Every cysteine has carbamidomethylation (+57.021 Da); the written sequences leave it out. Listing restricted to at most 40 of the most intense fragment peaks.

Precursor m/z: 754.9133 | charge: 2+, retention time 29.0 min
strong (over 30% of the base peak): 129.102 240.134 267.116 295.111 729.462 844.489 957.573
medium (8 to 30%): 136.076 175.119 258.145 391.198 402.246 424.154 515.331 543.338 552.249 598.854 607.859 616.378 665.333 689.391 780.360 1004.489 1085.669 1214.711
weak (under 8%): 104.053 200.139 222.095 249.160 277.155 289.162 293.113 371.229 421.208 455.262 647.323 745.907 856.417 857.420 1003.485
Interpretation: MYEKIDLTLLNR 0.99
Formula: C67H113N17O20S
Monoisotopic mass: 1507.8069 Da
Precursor mass error: +3.4 ppm
Bonds covered: 11 of 11
Protein's organism: Homo sapiens
Observed mass: 1507.812 Da
Residues whose order the peaks leave open: none
Annotation:
ion	m/z
y(1)	175.119
y(2)	289.162
y(3)	402.246
y(4)	515.331
y(5)	616.378
y(6)	729.462
y(7)	844.489
y(8)	957.573
y(9)	1085.669
y(9)++	543.338
y(10)	1214.711
y(10)++	607.859
y(11)++	689.391
b(2)	295.111
b(3)	424.154
b(4)	552.249
b(5)	665.333
b(6)	780.360
y(10)-H2O++	598.854
b(5)-H2O	647.323
a(2)	267.116
prec-H2O++	745.907
int(EK-H2O)	240.134
int(EK)	258.145
int(YE)	293.113
int(EKI)	371.229
int(YEK)	421.208
imm M	104.053
imm Y	136.076

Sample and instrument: The biological source of the sample is Homo sapiens. Sample details: strain: HEK293T; material: cells; treatment: control immunoprecipitation. Digestion protease: trypsin. Fragmented by HCD.